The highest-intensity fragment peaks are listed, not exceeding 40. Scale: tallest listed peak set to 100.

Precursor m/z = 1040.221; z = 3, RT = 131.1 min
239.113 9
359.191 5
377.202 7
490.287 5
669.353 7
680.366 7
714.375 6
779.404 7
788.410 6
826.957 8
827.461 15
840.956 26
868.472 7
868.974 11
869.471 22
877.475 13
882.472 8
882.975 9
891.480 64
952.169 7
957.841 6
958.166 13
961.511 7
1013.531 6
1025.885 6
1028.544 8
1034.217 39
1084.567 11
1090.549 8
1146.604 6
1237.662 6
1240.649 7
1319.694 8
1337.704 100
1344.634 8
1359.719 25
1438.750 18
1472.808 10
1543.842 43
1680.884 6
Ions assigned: y3 at 377.202, y4 at 490.287, y6 at 714.375, y7 at 827.461, y9 at 1013.531, y10 at 1084.567, y12 at 1240.649, y13 at 1337.704, y13²⁺ at 669.353, y14 at 1438.750, y15²⁺ at 788.410, b12 at 1359.719, b12²⁺ at 680.366, b13 at 1472.808, b14 at 1543.842, b15²⁺ at 840.956, b16²⁺ at 891.480, b22²⁺ at 1146.604, y3-H2O at 359.191, y13-H2O at 1319.694, y15-H2O²⁺ at 779.404, b16-H2O²⁺ at 882.472, b24-H2O²⁺ at 1237.662, parent-H2O³⁺ at 1034.217, internal HT at 239.113, b16-H2O²⁺ isotope at 882.975
Possible identities:
* NSPLVSRLTLYDIAHTPGVAADLSHIETK (prob. 90%)
PTMs: none
Calculated mass: 3117.6459 Da
Cleavages seen: 12 of 28
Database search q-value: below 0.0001
From protein: Malate dehydrogenase, mitochondrial (MDH2, P40926)
Organism: Homo sapiens
Measured neutral mass: 3117.641 Da
Order taken from the database: N1-D12, G18-V19, A21-D22, S24-H25, E27-K29

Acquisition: The study's record names Homo sapiens and Mus musculus. The proteins had been digested by trypsin. Instrument = Q Exactive.